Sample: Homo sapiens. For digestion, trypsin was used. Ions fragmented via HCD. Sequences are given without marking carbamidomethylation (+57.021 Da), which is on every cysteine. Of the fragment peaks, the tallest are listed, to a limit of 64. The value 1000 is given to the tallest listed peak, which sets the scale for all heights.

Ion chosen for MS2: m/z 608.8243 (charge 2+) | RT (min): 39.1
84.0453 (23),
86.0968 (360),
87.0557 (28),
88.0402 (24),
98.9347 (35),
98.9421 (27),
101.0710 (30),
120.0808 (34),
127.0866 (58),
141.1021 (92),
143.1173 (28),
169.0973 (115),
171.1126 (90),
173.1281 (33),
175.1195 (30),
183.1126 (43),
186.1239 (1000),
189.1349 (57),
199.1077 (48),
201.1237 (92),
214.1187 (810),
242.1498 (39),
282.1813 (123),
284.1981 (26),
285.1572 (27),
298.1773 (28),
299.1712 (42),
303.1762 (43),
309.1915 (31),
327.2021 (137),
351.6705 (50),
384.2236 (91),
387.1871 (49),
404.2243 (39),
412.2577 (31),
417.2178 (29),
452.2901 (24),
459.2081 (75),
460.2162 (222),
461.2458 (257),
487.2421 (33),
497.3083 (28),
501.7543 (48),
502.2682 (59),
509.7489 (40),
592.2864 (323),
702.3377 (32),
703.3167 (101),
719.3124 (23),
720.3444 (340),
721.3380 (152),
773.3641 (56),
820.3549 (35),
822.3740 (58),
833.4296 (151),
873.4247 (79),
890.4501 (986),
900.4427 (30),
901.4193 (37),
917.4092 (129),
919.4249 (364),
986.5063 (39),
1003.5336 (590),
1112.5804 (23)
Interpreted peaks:
* 186.1239 = a2
* 890.4501 = y8
* 214.1187 = b2
* 1003.5336 = y9
* 86.0968 = Imm-L/I
* 720.3444 = y6
* 592.2864 = y5
* 461.2458 = y4
* 833.4296 = y7
* 327.2021 = b3
* 703.3167 = y6-NH3
* 384.2236 = b4
* 171.1126 = internal IG
* 873.4247 = y8-NH3
* 502.2682 = y9++
* 189.1349 = y1
* 351.6705 = y6-H2O++
* 303.1762 = y2
* 299.1712 = internal GLQ
* 404.2243 = y3
* 986.5063 = y9-NH3
* 242.1498 = internal LQ
* 702.3377 = y6-H2O
* 309.1915 = b3-H2O
* 412.2577 = internal IGLQ
* 101.0710 = Imm-Q
* 417.2178 = y7++
* 143.1173 = internal IG-CO
* 497.3083 = b5
* 87.0557 = a1
* 284.1981 = internal IGL
* 84.0453 = Imm-Q-NH3
ID: NVIGLQMGTNR(+14.02)
Probability: 99%
Alternatives: none
PTMs: methylation on R11
Precursor mass error: -4.4 ppm
Explained intensity: 73%
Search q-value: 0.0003
Residues whose order the peaks leave open: N1-V2